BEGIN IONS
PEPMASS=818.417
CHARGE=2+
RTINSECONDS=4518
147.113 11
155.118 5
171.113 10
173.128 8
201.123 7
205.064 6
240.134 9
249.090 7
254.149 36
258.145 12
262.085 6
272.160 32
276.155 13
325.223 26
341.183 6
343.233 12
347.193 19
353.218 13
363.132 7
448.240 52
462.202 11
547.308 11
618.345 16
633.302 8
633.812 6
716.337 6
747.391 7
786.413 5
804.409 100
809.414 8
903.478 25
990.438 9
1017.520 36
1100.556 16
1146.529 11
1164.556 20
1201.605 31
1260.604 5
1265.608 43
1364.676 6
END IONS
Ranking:
  IGTVTM[+15.9949]NVGEAVTAEK - secure
Calculated mass: 1634.8185 Da; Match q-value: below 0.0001; Protein match: Large ribosomal subunit protein uL1 (rplA, Q6MJ04); Residues: 140-155; Precursor neutral mass: 1634.819 Da; Residues whose order the peaks leave open: I1-G2
Ion assignments: y(8) (804.409); y(4) (448.240); y(12) (1265.608); b(3)-H2O (254.149); y(10) (1017.520); b(3) (272.160); y(12)-CH4SO (1201.605); y(9) (903.478); y(11) (1164.556); y(3) (347.193); y(6) (618.345); y(11)-CH4SO (1100.556); y(2) (276.155); b(4)-H2O (353.218); y(2)-H2O (258.145); y(5) (547.308); y(1) (147.113); internal-VTM[+15.9949]N (462.202); b(2) (171.113); y(12) 2+ (633.302); internal-TV-CO (173.128); parent-H2O 2+ (809.414); internal-TM[+15.9949] (249.090); internal-TM[+15.9949]N (363.132); y(7) (747.391); internal-TV (201.123); internal-M[+15.9949]N (262.085); y(13) (1364.676); parent-CH4SO 2+ (786.413)

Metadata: Experimental condition: organism: Bdellovibrio bacteriovorus; material: cells; extract: whole cell extract; method: Q Exactive, HCD, 120 min gradient. The sample was digested using trypsin. MS/MS fragmentation: HCD.